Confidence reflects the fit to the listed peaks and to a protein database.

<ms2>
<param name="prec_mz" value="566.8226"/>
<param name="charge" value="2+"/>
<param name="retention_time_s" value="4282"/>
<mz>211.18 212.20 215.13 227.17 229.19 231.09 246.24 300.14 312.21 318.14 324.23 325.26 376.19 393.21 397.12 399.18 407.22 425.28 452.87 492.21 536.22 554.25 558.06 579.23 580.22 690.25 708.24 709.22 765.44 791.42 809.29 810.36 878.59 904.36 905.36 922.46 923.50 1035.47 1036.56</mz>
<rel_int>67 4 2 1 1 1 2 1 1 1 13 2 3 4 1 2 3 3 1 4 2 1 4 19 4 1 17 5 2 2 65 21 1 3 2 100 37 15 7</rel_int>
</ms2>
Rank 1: PIITESVFAR
Confidence: confident
Calculated mass: 1131.6288 Da; Precursor mass error: +1.6 ppm; Explained intensity: 94%; Cleavages seen: 8 of 9; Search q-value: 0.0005; Protein: 6-phosphogluconate dehydrogenase, NADP(+)-dependent, decarboxylating (gndA, P80859); Protein positions: 278-287; Precursor neutral mass: 1131.631 Da; Peptide ends: one end was not made by the enzyme
Peak assignments:
211.18	b2
246.24	y2
324.23	b3
376.19	y3-NH3
393.21	y3
407.22	b4-H2O
425.28	b4
492.21	y4
554.25	b5
558.06	precursor-H2O²⁺
579.23	y5
580.22	y5 isotope
708.24	y6
709.22	y6 isotope
791.42	y7-H2O
809.29	y7
810.36	y7 isotope
904.36	y8-H2O
922.46	y8
923.50	y8 isotope
1035.47	y9
1036.56	y9 isotope

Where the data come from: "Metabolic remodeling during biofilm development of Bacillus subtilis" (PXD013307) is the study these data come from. The specimen is from Bacillus subtilis subsp. subtilis NCIB 3610 = ATCC 6051 = DSM 10. Conditions of this sample: strain: NCIB 3610; material: pellicle biofilm cells; time: 32 h. Protein digestion was performed with trypsin. Precursor fragmentation: HCD. Fragments were measured at unit resolution, so match them within 0.5 m/z.